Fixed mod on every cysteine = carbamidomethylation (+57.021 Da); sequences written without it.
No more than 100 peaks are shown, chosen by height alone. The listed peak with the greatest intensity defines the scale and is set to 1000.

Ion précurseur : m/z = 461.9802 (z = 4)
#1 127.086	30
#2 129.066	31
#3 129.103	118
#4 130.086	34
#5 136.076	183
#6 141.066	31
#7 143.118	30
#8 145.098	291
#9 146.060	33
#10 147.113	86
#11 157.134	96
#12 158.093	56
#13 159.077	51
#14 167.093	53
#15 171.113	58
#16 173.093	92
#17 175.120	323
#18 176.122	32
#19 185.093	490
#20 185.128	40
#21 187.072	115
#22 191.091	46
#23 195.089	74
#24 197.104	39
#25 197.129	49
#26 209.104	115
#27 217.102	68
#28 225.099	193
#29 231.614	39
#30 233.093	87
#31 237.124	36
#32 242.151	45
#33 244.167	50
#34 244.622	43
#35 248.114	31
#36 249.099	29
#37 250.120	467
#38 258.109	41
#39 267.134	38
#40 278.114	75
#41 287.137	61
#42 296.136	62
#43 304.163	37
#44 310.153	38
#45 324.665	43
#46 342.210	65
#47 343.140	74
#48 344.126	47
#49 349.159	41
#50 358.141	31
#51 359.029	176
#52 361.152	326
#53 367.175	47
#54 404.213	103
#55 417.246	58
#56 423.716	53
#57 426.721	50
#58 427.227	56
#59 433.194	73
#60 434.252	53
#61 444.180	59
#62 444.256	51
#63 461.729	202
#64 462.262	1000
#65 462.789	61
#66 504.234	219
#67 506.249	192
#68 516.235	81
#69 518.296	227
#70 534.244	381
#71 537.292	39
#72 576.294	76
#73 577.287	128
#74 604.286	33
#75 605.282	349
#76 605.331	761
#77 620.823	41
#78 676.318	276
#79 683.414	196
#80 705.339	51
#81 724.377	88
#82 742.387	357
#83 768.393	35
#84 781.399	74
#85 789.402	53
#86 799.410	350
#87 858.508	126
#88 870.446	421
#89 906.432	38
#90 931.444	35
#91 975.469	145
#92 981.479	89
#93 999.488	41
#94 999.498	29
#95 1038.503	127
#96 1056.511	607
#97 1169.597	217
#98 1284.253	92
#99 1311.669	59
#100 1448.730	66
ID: TAHSHAALGEAGHSTLER
P(correct): 99%
PTMs: none
Chemical formula: C76H121N27O27
Calculated mass: 1843.8925 Da
Matched intensity: 58%
Bond coverage: 16 of 17
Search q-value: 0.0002
Source protein: Succinyl-diaminopimelate desuccinylase (dapE2, A0ABY3YYW8)
Residues: 283-300
Organism: Streptomyces rimosus
Precursor neutral mass: 1843.892 Da
Residues whose order the peaks leave open: T1-A2
Assignments: 129.066: internal AG, 143.118: internal LG-CO, 145.098: a2, 157.134: internal AL-CO, 158.093: y1-NH3, 159.077: internal GE-CO, 167.093: internal GH-CO, 171.113: internal LG, 173.093: b2, 175.120: y1, 176.122: y1 isotope, 185.128: internal AL, 187.072: internal GE, 195.089: internal GH, 197.104: internal HS-CO, 209.104: internal AH, 225.099: internal HS, 242.151: internal ALG, 258.109: internal GEA, 287.137: y2-NH3, 296.136: internal AHS, 304.163: y2, 310.153: b3, 367.175: internal SHAA, 417.246: y3, 423.716: b9^2, 426.721: y8-H2O^2, 433.194: internal AHSH, 506.249: a5, 516.235: b5-H2O, 518.296: y4, 534.244: b5, 576.294: y11-H2O^2, 577.287: a6, 605.282: b6, 605.331: y5, 620.823: y12^2, 676.318: b7, 724.377: y6-H2O, 742.387: y6, 781.399: y7-H2O, 789.402: b8, 799.410: y7, 870.446: y8, 975.469: b10, 981.479: y9-H2O, 999.488: y9, 1038.503: y10-H2O, 1056.511: y10, 1169.597: y11, 1311.669: y13, 1448.730: y14

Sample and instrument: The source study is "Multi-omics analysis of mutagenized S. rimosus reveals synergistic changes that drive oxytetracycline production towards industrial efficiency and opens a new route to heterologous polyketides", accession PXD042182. The origin of the sample is Streptomyces rimosus subsp. rimosus. Experimental condition: material: cells. Proteins were digested with trypsin. The peptides were measured on Q Exactive HF. Peaks come from MaxQuant's processed lists, in which most multiply charged fragments are given as 1+.